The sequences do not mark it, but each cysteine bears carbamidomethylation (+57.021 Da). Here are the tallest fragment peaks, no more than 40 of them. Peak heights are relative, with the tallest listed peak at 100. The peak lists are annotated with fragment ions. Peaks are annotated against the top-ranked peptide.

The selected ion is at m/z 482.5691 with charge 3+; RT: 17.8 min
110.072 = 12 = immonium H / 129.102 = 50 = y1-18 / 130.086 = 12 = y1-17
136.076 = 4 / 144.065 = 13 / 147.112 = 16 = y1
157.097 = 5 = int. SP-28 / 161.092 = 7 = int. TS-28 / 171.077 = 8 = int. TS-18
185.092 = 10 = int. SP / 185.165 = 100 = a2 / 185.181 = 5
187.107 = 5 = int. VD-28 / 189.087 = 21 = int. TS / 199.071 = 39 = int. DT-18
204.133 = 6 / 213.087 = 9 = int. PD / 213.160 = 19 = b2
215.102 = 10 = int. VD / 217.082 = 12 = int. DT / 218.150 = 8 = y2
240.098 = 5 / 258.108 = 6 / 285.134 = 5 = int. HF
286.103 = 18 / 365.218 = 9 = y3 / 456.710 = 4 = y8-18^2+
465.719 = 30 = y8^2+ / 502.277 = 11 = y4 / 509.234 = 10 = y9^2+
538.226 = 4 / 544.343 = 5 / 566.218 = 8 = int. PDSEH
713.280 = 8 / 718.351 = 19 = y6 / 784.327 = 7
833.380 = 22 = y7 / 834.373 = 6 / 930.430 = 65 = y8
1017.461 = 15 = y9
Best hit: LVDTSPDSEHFAK
Confidence: secure
PTMs: none
Formula: C63H96N16O23
Monoisotopic mass: 1444.6834 Da
Precursor error: +1.4 ppm
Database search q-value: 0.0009
Protein: Glycerol kinase (glpK, E6MJW5)
Position in protein: 320-332

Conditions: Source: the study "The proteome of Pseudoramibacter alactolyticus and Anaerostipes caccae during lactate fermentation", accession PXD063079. The study covers Anaerostipes caccae and Pseudoramibacter alactolyticus. Recorded for this sample: material: cells; time: mid-exponential phase. The enzyme used for digestion was trypsin. Instrument: Q Exactive; fragmentation: HCD.